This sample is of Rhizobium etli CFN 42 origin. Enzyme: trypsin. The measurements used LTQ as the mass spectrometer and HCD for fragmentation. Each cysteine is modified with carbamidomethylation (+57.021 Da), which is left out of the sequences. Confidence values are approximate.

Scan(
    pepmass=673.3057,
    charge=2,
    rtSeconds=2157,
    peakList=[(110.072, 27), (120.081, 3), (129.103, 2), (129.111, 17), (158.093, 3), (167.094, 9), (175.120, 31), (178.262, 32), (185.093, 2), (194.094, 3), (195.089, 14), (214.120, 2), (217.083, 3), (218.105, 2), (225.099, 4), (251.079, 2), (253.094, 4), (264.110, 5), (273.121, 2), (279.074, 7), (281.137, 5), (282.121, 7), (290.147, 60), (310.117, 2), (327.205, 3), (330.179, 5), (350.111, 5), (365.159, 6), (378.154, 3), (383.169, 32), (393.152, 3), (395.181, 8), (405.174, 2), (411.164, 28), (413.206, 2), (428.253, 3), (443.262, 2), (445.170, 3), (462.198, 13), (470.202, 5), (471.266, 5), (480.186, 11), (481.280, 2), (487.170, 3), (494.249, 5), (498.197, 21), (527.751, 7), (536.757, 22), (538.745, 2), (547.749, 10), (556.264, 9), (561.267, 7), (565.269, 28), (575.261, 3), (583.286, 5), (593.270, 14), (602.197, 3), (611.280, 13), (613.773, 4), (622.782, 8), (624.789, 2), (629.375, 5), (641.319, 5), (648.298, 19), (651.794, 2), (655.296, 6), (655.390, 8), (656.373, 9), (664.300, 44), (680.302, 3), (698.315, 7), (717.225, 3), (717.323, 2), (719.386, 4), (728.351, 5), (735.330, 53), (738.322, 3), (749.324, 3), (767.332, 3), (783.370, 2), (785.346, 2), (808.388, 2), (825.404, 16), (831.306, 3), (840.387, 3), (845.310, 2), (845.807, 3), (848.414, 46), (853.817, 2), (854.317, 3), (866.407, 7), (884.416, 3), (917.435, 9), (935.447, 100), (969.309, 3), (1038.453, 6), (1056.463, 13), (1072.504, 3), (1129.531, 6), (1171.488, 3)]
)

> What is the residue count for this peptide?
Number of residues: 13.

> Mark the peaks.
175.120 [y1], 290.147 [y2], 405.174 [y3], 462.198 [y4], 561.267 [y5], 648.298 [y6], 735.330 [y7], 848.414 [y8], 935.447 [y9], 1072.504 [y10], 536.757 [y10++], 1129.531 [y11], 565.269 [y11++], 622.782 [y12++], 217.083 [b2], 411.164 [b4], 498.197 [b5], 611.280 [b6], 698.315 [b7], 785.346 [b8], 884.416 [b9], 1056.463 [b11], 1171.488 [b12], 158.093 [y1-NH3], 273.121 [y2-NH3], 445.170 [y4-NH3], 717.323 [y7-H2O], 917.435 [y9-H2O], 527.751 [y10-H2O++], 556.264 [y11-H2O++], 613.773 [y12-H2O++], 393.152 [b4-H2O], 480.186 [b5-H2O], 593.270 [b6-H2O], 680.302 [b7-H2O], 767.332 [b8-H2O], 866.407 [b9-H2O], 1038.453 [b11-H2O], 383.169 [a4], 470.202 [a5], 583.286 [a6], 664.300 [parent-H2O++], 167.094 [internal GH-CO], 195.089 [internal GH], 225.099 [internal HS], 264.110 [internal GHS-H2O], 282.121 [internal GHS], 310.117 [internal DGH], 110.072 [H immonium]

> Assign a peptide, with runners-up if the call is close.
TDGHSLSSVGDDR
Probability correct: 99%
Other contenders: none close

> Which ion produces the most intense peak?
The peak at m/z 935.447 is assigned to y9, which represents the last 9 residues (SLSSVGDDR), charge 1+.

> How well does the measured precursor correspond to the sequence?
The error is +4.6 ppm, given a calculated m/z of 673.3026.

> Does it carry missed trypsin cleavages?
No.